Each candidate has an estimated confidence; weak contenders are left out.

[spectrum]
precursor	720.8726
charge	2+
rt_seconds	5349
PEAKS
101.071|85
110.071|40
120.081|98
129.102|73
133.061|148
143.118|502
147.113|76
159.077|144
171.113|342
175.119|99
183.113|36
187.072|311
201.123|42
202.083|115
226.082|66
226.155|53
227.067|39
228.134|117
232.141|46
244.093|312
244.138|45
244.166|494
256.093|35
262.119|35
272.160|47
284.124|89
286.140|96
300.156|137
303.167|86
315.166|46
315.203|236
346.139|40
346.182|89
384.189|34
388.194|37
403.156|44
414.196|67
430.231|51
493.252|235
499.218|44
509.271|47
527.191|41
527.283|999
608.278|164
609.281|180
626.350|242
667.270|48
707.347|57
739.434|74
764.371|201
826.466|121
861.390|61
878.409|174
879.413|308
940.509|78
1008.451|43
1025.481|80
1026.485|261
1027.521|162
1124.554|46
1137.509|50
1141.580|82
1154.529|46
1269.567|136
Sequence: DALNSNSIVPDAPK
Match probability: 0.99
Not ruled out: none
Monoisotopic mass: 1439.7256 Da; Intensity explained: 46%; Backbone bonds with an ion: 12 of 13; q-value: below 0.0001; From protein: DUF4476 domain-containing protein (CELE_R148.3, Q8ITY8); Position in protein: 332-345; Taxon: Caenorhabditis elegans; Measured neutral mass: 1439.731 Da; Residues whose order the peaks leave open: D1-A2
Marked peaks:
- y5, 527.283
- y2, 244.166
- b2, 187.072
- y6, 626.350
- y3, 315.203
- a2, 159.077
- b3, 300.156
- y8, 826.466
- int(LN), 228.134
- int(NS), 202.083
- int(PDA), 284.124
- y11, 1141.580
- y9, 940.509
- y1, 147.113
- y7, 739.434
- y1-H2O, 129.102
- b4, 414.196
- y2-H2O, 226.155
- y4, 430.231
- a3, 272.160
- y5-H2O, 509.271
- y11-NH3, 1124.554
- int(LNS), 315.166
- int(NSNS), 403.156
- int(SI), 201.123
- int(SI-H2O), 183.113
Likely co-fragmented peptide: AVDQFNGVDFNGR [z=2] - b2 171.113, y1 175.119, y2 232.141, b3 286.140, y3 346.182, y4 493.252, y5 608.278, y6 707.347, y7 764.371, y8 878.409, y9 1025.481

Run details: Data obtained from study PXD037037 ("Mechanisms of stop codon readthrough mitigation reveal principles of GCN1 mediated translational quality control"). Organisms in this study: Caenorhabditis elegans and Homo sapiens. Enzyme: trypsin. Acquired on Q Exactive HF with HCD.